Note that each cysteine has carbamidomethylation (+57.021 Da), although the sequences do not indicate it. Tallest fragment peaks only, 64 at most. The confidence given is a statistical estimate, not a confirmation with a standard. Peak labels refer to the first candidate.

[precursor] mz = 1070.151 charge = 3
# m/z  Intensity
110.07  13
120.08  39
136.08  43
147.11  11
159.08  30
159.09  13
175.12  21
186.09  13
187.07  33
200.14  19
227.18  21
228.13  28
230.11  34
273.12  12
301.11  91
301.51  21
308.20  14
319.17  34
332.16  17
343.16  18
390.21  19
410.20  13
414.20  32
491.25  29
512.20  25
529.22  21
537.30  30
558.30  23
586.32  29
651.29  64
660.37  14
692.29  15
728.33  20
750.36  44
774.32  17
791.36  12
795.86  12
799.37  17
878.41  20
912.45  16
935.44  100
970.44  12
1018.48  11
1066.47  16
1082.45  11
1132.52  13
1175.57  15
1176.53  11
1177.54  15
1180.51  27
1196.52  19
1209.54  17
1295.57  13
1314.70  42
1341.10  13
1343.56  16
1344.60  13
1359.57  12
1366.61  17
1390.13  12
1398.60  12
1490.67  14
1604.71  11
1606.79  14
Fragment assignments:
- H immonium, 110.07
- F immonium, 120.08
- Y immonium, 136.08
- a(2), 159.08
- y(1), 175.12
- int. AN, 186.09
- b(2), 187.07
- int. NL-CO, 200.14
- int. NL, 228.13
- int. TAG, 230.11
- a(3), 273.12
- b(3), 301.11
- y(3), 319.17
- int. NLD, 343.16
- y(4), 390.21
- b(4), 414.20
- y(5), 491.25
- b(5)-NH3, 512.20
- b(5), 529.22
- y(6), 651.29
- b(6), 692.29
- y(7), 750.36
- b(7)-NH3, 774.32
- b(7), 791.36
- y(8), 878.41
- y(9), 935.44
- y(10)-CH4SO, 1018.48
- y(10), 1082.45
- y(11)-CH4SO, 1132.52
- y(11), 1196.52
- y(21)++, 1209.54
- y(12)-CH4SO, 1295.57
- y(12), 1359.57
Best candidate: DANLDYVVEYAHQALFYNM[Oxidation]GQVCTAGSR - fairly confident; DANLDYVVEYAH[Oxidation]QALFYNMGQVCTAGSR - doubtful
Mods: oxidation on M19
Calculated monoisotopic mass: 3207.4390 Da
Observed mass: 3207.431 Da

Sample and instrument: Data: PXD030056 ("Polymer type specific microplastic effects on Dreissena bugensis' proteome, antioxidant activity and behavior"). The sample was prepared from Dreissena rostriformis bugensis. Sample details: material: digestive gland. The proteins had been digested by trypsin. MS/MS acquired on Q Exactive HF-X.